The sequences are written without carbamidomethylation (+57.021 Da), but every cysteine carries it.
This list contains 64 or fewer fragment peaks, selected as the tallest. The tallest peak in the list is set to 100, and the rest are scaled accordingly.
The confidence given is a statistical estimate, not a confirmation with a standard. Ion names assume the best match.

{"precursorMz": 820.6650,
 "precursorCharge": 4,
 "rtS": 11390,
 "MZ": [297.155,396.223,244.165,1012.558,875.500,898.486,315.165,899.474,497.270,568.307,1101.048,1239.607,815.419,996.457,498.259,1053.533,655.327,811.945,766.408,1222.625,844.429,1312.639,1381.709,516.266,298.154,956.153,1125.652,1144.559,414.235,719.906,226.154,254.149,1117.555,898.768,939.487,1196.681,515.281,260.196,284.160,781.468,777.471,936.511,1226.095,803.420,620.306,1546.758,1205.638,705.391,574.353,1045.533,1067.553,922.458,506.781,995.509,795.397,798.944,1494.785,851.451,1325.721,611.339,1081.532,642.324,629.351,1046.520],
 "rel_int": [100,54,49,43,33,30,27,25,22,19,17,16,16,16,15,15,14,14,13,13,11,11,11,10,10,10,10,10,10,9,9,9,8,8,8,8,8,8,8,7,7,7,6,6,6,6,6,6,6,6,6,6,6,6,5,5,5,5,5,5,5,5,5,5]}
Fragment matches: 244.165 = y2, 898.486 = y8, 1239.607 = y11, 620.306 = y11(2+), 939.487 = y16(2+), 1045.533 = y18(2+), 1117.555 = y20(2+), 1222.625 = y22(2+), 815.419 = y22(3+), 844.429 = y23(3+), 922.458 = y25(3+), 956.153 = y26(3+), 315.165 = b3, 414.235 = b4, 515.281 = b5, 226.154 = y2-H2O, 995.509 = y9-H2O, 498.259 = y9-H2O(2+), 297.155 = b3-H2O, 396.223 = b4-H2O, 497.270 = b5-H2O, 568.307 = b6-H2O, 655.327 = internal-PSLLED
Sequence: [Carbamyl]-GITVTAYSPLGSPDRPWAKPEDPSLLEDPK (90%)
Chemical formula: C147H227N37O48
Theoretical neutral mass: 3278.6459 Da
Mass error: -4.6 ppm
Intensity explained: 53%
Precursor neutral mass: 3278.631 Da

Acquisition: Species of origin: Homo sapiens. The sample: material: glioblastoma cell line cells. Which fragmentation method? HCD.